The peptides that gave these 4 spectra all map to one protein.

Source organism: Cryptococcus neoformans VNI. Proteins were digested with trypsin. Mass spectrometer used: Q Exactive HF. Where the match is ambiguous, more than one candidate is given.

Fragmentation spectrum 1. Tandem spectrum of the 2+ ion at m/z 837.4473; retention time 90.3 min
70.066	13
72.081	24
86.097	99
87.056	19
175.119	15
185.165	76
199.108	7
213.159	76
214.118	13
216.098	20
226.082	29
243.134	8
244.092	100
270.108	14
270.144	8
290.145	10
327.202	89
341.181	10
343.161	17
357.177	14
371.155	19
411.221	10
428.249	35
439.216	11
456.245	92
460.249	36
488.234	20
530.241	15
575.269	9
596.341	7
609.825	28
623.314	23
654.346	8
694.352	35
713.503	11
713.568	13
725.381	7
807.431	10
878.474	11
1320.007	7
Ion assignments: {"y1": 175.119, "y2": 290.145, "y4": 460.249, "y5": 623.314, "y6": 694.352, "y7": 807.431, "y8": 878.474, "y12^2+": 609.825, "b2": 213.159, "b3": 327.202, "b4": 456.245, "b6": 654.346, "b7": 725.381, "b4-NH3": 439.216, "a2": 185.165, "a4": 428.249, "internal PT": 199.108, "internal VN": 214.118, "internal NE-CO": 216.098, "internal NE-H2O": 226.082, "internal NE": 244.092, "internal PTA": 270.144, "internal PTAA": 341.181, "internal VNE": 343.161, "P immonium": 70.066, "V immonium": 72.081, "L/I immonium": 86.097, "N immonium": 87.056}
Best hit: IVNEPTAAAIAYGLDR
Est. probability: 0.99

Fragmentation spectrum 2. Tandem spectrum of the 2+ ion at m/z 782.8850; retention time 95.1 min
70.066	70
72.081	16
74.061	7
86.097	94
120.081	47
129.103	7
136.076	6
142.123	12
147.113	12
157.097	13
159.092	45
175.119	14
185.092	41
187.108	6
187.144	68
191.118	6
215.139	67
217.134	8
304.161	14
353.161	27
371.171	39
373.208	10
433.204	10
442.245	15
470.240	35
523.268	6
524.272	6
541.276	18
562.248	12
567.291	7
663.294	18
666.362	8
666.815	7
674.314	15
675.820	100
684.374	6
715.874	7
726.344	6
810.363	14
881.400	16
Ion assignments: {"y1": 175.119, "y2": 304.161, "y3": 433.204, "y4": 562.248, "y5": 663.294, "y6": 810.363, "y7": 881.400, "y11^2+": 675.820, "y12^2+": 726.344, "b2": 215.139, "b6": 684.374, "y11-H2O^2+": 666.815, "b5-H2O": 567.291, "b6-H2O": 666.362, "a2": 187.144, "internal PS-CO": 157.097, "internal PS": 185.092, "internal PSW-H2O": 353.161, "internal PSW": 371.171, "internal PSWV": 470.240, "internal PSWVA": 541.276, "P immonium": 70.066, "V immonium": 72.081, "T immonium": 74.061, "L/I immonium": 86.097, "F immonium": 120.081, "W immonium": 159.092}
Best hit: ITPSWVAFTEEER
Est. probability: 0.99

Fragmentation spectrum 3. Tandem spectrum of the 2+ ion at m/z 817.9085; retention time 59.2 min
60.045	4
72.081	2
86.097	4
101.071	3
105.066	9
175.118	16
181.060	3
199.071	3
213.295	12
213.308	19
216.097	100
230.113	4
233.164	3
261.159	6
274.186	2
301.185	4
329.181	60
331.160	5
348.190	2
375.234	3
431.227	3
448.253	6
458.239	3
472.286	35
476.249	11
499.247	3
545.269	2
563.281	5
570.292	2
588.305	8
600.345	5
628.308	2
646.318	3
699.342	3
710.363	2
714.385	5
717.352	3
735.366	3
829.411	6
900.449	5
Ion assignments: {"y1": 175.118, "y2": 274.186, "y3": 375.234, "y4": 472.286, "y5": 600.345, "y6": 714.385, "y7": 829.411, "y8": 900.449, "y13^2+": 710.363, "b2": 216.097, "b3": 329.181, "b4": 476.249, "b5": 563.281, "b7": 735.366, "b2-NH3": 199.071, "b4-H2O": 458.239, "b5-H2O": 545.269, "b6-H2O": 646.318, "b7-H2O": 717.352, "a1": 60.045, "a3": 301.185, "a4": 448.253, "internal IF-CO": 233.164, "internal IF": 261.159, "internal STAA": 331.160, "internal IFS": 348.190, "V immonium": 72.081, "L/I immonium": 86.097, "Q immonium": 101.071}
Best hit: SQIFSTAADNQPTVR
Est. probability: 0.99

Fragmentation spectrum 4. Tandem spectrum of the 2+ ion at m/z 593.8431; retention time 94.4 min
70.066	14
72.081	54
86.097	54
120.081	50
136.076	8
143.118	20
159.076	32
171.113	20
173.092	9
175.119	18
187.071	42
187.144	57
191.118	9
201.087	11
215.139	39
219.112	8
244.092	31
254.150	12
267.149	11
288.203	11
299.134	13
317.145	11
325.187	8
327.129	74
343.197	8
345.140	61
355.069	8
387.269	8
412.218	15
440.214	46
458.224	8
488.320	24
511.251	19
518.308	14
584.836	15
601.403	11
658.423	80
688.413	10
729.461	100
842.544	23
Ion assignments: {"y1": 175.119, "y2": 288.203, "y3": 387.269, "y4": 488.320, "y5": 601.403, "y6": 658.423, "y7": 729.461, "y8": 842.544, "b2": 187.071, "b3": 244.092, "b4": 345.140, "b5": 458.224, "b4-H2O": 327.129, "b5-H2O": 440.214, "b6-H2O": 511.251, "a2": 159.076, "a4": 317.145, "precursor-H2O^2+": 584.836, "internal GL-CO": 143.118, "internal GL": 171.113, "internal TI-CO": 187.144, "internal TI": 215.139, "internal AGTI": 343.197, "V immonium": 72.081, "L/I immonium": 86.097}
Best hit: DAGTIAGLTVLR
Est. probability: 0.99

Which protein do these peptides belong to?
Heat shock 70 kDa protein C (CNAG_06443, J9VW24).

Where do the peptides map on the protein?
ITPSWVAFTEEER (86-98), DAGTIAGLTVLR (209-220), IVNEPTAAAIAYGLDR (221-236), SQIFSTAADNQPTVR (472-486).

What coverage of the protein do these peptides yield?
56 of 679 residues, which is 8%.